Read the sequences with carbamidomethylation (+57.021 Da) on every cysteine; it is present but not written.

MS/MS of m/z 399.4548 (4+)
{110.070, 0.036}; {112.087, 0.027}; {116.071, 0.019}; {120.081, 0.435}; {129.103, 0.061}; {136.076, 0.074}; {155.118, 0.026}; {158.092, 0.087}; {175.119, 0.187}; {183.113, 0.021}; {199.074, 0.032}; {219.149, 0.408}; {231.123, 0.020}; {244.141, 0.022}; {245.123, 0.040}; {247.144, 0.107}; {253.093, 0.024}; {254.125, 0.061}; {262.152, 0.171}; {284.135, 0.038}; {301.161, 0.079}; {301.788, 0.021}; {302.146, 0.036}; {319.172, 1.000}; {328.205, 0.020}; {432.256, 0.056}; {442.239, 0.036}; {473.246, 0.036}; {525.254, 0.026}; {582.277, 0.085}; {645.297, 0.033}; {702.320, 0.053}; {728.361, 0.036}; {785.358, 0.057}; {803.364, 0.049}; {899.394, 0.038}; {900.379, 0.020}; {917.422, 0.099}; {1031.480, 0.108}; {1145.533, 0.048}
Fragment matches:
175.119	y1+ +R
262.152	y2+ +S
319.172	y3+ +G
432.256	y4+ +I
247.144	b2+ +FV
525.254	b9++
582.277	b10++ +N
158.092	y1-NH3+
244.141	y2-H2O+
245.123	y2-NH3+
301.161	y3-H2O+
302.146	y3-NH3+
1145.533	b10-H2O+
219.149	a2+
253.093	HD internal
110.070	Imm-H
112.087	Imm-R-NH3
120.081	Imm-F
136.076	Imm-Y
Putative peptide: FVTKHDYGTNIGSR
P(correct): 99%
Molecular formula: C70H107N21O22
Precursor error: +0.1 ppm
Backbone bonds with an ion: 6 of 13
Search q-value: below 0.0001
Protein's organism: Sordaria macrospora

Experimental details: Source organism: Sordaria macrospora. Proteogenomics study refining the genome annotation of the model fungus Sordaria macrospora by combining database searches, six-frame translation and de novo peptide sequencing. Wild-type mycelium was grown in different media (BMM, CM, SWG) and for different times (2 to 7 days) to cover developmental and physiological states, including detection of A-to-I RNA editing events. Recorded for this sample: strain: R19027 (wild type); genotype: wild type; genome: PRJNA391581; material: mycelium; time: 7 days; medium: BMM liquid medium; method: trypsin digestion, pH 8. For digestion, trypsin was used.